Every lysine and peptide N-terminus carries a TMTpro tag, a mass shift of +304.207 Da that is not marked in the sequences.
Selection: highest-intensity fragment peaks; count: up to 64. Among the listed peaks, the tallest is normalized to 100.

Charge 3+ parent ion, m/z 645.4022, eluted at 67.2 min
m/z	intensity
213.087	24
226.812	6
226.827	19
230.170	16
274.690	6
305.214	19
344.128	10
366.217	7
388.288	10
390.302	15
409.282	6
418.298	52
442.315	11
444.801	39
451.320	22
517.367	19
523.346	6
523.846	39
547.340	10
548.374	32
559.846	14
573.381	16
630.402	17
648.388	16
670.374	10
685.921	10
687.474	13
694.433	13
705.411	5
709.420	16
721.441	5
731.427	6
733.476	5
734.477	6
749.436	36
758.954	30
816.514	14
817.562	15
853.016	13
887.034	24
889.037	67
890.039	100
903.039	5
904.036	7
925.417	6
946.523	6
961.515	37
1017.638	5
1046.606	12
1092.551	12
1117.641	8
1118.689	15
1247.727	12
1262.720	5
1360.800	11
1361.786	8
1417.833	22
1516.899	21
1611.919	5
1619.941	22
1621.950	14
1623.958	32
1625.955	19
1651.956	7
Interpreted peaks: 817.562 = y4, 409.282 = y4 2+, 444.801 = y5 2+ +A, 1017.638 = y6 +E, 1118.689 = y7 +T, 559.846 = y7 2+, 1247.727 = y8 +Q[Deamidated], 1360.800 = y9 +L, 1417.833 = y10 +G, 709.420 = y10 2+, 1516.899 = y11 +V, 758.954 = y11 2+, 418.298 = b1 +I, 517.367 = b2 +V, 687.474 = b4 +GL, 816.514 = b5 +Q[Deamidated], 1046.606 = b7 +TE, 1117.641 = b8 +A, 390.302 = a1, 305.214 = cleaved tag
Rank 1: IVGLQ[Deamidated]TEAPLKR [0.99]
Modifications: deamidation on Q5
Calculated monoisotopic mass: 1933.1857 Da
Precursor mass error: -0.5 ppm
Explained intensity: 32%
Cleavages seen: 8 of 11
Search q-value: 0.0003
Measured neutral mass: 1933.185 Da
Residues the ladder does not order: P9-R12

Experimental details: The digesting enzyme was trypsin. Measurements were performed with Orbitrap Fusion Lumos as the instrument.